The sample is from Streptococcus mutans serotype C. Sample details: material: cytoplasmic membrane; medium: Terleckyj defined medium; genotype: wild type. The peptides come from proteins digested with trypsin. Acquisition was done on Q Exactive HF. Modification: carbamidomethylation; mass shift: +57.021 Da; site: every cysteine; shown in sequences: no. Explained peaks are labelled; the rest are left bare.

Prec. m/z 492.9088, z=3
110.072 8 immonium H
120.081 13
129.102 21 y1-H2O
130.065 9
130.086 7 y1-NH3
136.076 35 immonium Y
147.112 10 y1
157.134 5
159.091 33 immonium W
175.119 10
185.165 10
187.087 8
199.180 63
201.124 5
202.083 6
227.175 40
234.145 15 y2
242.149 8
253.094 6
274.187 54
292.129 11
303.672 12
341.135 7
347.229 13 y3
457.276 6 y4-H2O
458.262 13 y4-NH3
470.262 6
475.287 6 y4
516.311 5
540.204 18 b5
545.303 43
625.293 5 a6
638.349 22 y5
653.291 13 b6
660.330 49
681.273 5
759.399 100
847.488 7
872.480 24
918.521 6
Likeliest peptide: GTEHDIWYQLSK (very strong, 99%)
Mods: none; Elemental formula: C67H97N17O21; Mass error: +0.1 ppm; Bond coverage: 7 of 11; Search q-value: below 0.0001; From protein: Citrate synthase (citZ, Q59939); Protein's organism: Streptococcus mutans; Precursor neutral mass: 1475.705 Da; Residues the ladder does not order: G1-D5